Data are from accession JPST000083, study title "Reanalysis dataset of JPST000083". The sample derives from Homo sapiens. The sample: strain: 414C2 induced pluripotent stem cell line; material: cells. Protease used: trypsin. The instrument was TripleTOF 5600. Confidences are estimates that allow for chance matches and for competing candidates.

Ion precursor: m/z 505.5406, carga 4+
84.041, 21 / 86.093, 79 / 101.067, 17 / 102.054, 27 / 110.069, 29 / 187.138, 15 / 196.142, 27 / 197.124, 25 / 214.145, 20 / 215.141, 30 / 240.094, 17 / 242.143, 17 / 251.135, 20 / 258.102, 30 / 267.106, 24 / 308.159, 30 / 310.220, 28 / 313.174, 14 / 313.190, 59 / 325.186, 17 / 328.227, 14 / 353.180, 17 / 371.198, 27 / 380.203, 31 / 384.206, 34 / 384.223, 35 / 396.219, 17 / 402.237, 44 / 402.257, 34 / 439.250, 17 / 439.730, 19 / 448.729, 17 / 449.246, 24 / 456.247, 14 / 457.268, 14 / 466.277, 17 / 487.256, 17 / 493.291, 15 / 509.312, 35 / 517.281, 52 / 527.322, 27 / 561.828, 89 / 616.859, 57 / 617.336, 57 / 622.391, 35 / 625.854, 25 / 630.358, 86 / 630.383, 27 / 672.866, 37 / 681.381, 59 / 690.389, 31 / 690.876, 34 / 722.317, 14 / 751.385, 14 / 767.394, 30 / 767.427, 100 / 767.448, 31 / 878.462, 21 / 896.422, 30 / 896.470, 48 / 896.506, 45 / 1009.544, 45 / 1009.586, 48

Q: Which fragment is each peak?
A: 402.257 (y3+) | 517.281 (y4+) | 630.358 (y5+) | 767.427 (y6+) | 384.206 (y6++) | 896.470 (y7+) | 448.729 (y7++) | 1009.544 (y8+) | 561.828 (y9++) | 625.854 (y10++) | 313.190 (b3+) | 527.322 (b5+) | 878.462 (y7-H2O+) | 439.730 (y7-H2O++) | 617.336 (y10-NH3++) | 681.381 (y11-H2O++) | 509.312 (b5-H2O+) | 622.391 (b6-H2O+) | 328.227 (internal LTL) | 371.198 (internal LEQ) | 456.247 (internal LDNL) | 457.268 (internal LTLE) | 110.069 (imm H)

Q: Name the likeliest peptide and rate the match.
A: {"LAQLTLEQILEHLDNLR": "99%"}

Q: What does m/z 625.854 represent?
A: m/z 625.854 is due to y10++, that is, the last 10 residues (QILEHLDNLR), charge 2+.